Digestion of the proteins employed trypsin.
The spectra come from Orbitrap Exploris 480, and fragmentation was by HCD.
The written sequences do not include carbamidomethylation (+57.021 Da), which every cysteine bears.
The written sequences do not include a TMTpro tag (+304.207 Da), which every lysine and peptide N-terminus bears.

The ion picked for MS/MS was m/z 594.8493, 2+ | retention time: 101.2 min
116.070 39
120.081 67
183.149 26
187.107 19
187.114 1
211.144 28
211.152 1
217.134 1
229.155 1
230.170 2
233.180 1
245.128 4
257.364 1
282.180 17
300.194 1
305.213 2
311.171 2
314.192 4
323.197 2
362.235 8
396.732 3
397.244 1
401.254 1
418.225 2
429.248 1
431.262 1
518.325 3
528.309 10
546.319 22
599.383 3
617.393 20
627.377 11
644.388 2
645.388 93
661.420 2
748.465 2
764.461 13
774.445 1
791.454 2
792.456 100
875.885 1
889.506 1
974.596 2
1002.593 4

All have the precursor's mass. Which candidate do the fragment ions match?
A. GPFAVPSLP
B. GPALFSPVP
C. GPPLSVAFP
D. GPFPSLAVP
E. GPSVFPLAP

GPSVFPLAP, option E.

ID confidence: 0.99
Annotated peaks:
792.456,b5
645.388,b4
120.081,immonium F
116.070,y1
211.144,int PL
183.149,int PL-CO
546.319,b3
617.393,a4
187.107,y2
282.180,y3-H2O
764.461,a5
627.377,b4-H2O
528.309,b3-H2O
362.235,b1
245.128,int FP
1002.593,b7
518.325,a3
305.213,cleaved tag
974.596,a7
429.248,int FPLA
397.244,y4
889.506,b6
217.134,int FP-CO
774.445,b5-H2O
300.194,y3